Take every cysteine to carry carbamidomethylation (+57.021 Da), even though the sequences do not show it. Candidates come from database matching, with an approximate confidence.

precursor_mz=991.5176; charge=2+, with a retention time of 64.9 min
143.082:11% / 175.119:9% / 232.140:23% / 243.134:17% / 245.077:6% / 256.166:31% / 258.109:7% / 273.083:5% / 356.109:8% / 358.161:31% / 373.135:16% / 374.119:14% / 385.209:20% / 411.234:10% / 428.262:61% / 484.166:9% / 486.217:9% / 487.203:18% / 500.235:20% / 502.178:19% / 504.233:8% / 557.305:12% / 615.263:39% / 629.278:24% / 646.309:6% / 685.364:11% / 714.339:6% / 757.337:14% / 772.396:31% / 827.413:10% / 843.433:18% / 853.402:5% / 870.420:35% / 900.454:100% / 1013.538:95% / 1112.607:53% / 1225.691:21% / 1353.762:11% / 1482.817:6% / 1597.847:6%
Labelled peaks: y1 +R (175.119), y2 +G (232.140), y4 +PV (428.262), y5 +E (557.305), y6 +Q (685.364), y7 +S (772.396), y8 +A (843.433), y9 +G (900.454), y10 +L (1013.538), y11 +V (1112.607), y12 +L (1225.691), y13 +Q (1353.762), b1 +(carb)-V (143.082), b2 +I (256.166), b3 +E (385.209), b4 +D (500.235), b5 +E (629.278), b6 +Q (757.337), b7 +L (870.420), y4-NH3 (411.234), b7-NH3 (853.402), int IE (243.134), int ED (245.077), int EQ (258.109), int EDE-H2O (356.109), int IED (358.161), int DEQ (373.135), int EDE (374.119), int DEQL (486.217), int IEDE (487.203), int EDEQ (502.178)
Suggested sequence: (carb)-VIEDEQLVLGASQEPVGR
Confidence: high
Modifications: carbamylation on the N-terminus | Formula: C84H140N24O31 | Calculated monoisotopic mass: 1981.0116 Da | Precursor mass error: +4.5 ppm | Source protein: Twinfilin-2 (TWF2, Q6IBS0) | Measured neutral mass: 1981.021 Da | Stretches of unproven order: P15-V16

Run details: Biological source: Homo sapiens. Sample conditions: clinical group: histologically normal; time: adult; material: monocytes; extract: basic reversed-phase peptide fractionation; method: basic reversed-phase fractionation, LTQ Orbitrap Elite; fraction: 19. Spectra were acquired by HCD fragmentation.